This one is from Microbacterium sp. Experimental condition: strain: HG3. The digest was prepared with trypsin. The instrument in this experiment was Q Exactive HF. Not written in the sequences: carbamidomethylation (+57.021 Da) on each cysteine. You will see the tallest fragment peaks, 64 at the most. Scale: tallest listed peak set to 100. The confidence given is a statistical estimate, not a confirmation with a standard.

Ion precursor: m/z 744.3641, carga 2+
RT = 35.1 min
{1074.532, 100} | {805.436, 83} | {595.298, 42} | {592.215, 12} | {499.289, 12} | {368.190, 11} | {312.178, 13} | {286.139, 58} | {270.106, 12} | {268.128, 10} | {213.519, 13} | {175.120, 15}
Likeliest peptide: DGLQPGDPLPGEHR
Posterior probability: 0.90
Alternatives: none
Modifications: none | Formula: C63H98N20O22 | Monoisotopic mass: 1486.7165 Da | Precursor error: -1.9 ppm | Intensity explained: 85% | Bond coverage: 6 of 13 | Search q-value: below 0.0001 | Observed mass: 1486.714 Da | Order not shown by the fragments: D1-L3, P5-D7, P8-L9, P10-E12
Peak assignments: y1 at 175.120, b3-H2O at 268.128, b3 at 286.139, y2 at 312.178, y5 at 595.298, y7 at 805.436, y10 at 1074.532